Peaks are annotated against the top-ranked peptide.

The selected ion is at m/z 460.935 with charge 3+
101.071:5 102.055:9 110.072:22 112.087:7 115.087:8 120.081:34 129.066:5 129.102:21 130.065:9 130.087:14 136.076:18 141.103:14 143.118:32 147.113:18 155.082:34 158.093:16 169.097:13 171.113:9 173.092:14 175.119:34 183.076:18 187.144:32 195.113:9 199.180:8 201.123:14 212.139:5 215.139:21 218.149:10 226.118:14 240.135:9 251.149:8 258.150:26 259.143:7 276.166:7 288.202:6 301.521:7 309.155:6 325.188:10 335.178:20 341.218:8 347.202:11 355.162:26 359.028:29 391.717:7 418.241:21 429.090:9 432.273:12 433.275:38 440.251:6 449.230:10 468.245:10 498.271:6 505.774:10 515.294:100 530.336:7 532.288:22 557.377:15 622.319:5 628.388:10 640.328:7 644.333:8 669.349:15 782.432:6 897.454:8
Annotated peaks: {"y1 +R": 175.12, "y2 +T": 276.17, "y3 +A": 347.20, "y4 +A": 418.24, "y5 +P": 515.29, "y5++": 258.15, "b2 +TL": 215.14, "b5 +APG": 440.25, "b7 +AE": 640.33, "y1-NH3": 158.09, "y2-NH3": 259.14, "y5-NH3": 498.27, "b7-H2O": 622.32, "a2": 187.14, "int. APG": 226.12, "int. PAA": 240.14, "int. PGAE": 355.16, "int. PGAEL": 468.25, "Imm-E": 102.06, "Imm-R-NH3": 112.09}
Possible peptides:
#1 TLAPGAELLPAATR (secure, 99%)
Modified residues: none | Elemental formula: C61H105N17O19 | Calculated mass: 1379.7773 Da | Intensity explained: 38% | Bonds covered: 8 of 13 | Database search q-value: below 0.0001 | Order not fixed by the main ion series: T1-L2, A3-G5, A6-E7
Probable second peptide in the scan: EAGLIDLHAGWAK, charge 3, m/z 460.92; its peaks: y1 147.11, y2 218.15, y5 532.29, y6 669.35, y7 782.43, y8 897.45

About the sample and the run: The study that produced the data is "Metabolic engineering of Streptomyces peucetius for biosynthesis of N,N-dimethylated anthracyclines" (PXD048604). The sample was prepared from Streptomyces peucetius subsp. caesius. Proteolysis was carried out with trypsin. Setup: Q Exactive HF, HCD.